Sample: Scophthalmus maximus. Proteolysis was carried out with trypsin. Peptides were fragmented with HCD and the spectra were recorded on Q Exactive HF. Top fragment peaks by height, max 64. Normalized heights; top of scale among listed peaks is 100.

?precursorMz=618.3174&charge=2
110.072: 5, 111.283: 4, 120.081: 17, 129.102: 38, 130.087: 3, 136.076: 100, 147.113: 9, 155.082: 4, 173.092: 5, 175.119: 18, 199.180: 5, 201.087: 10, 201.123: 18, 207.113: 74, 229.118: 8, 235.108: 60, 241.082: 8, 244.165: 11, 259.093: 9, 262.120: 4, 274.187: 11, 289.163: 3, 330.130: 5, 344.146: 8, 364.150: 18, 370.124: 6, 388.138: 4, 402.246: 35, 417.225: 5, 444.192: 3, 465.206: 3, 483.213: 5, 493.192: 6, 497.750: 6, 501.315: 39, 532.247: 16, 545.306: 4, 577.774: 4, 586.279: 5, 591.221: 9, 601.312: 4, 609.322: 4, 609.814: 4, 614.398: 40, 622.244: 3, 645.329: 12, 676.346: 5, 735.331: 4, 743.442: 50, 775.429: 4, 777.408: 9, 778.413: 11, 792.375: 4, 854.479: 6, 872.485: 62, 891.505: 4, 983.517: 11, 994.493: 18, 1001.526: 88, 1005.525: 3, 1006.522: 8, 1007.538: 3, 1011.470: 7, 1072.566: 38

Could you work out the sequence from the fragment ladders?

The precursor is at m/z 618.3174, its charge is 2+, and its neutral mass is 1234.620 Da.

With water plus a proton (19.018) as the starting point, the y ladder from the C-terminus reads:
y1 175.119: +156.101 = R
y2 274.187: +99.068 = V
y3 402.246: +128.059 = Q
y4 501.315: +99.069 = V
y5 614.398: +113.083 = L/I
y6 743.442: +129.044 = E
y7 872.485: +129.043 = E
y8 1001.526: +129.041 = E
y9 1072.566: +71.040 = A
From the final y ion to the full peptide (MH+): 163.06 = Y

Reading the b ions from the N-terminus, with a proton (1.007) as the start:
b2 235.108: +234.101 = a gap (could be A + Y, or F + S, or H + P, in either order)
b3 364.150: +129.042 = E
b4 493.192: +129.042 = E

For the matched peptide, YAEEELVQVR, the calculated mass is 1234.619 Da. Caveat: nothing in these steps tells L from I.

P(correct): 0.99
Assignments: 175.119: y1, 274.187: y2, 402.246: y3, 501.315: y4, 614.398: y5, 743.442: y6, 872.485: y7, 1001.526: y8, 1072.566: y9, 235.108: b2, 364.150: b3, 493.192: b4, 854.479: y7-H2O, 983.517: y8-H2O, 207.113: a2, 173.092: internal AE-CO, 201.087: internal AE, 241.082: internal EE-H2O, 259.093: internal EE, 330.130: internal AEE, 370.124: internal EEE-H2O, 388.138: internal EEE, 136.076: imm. Y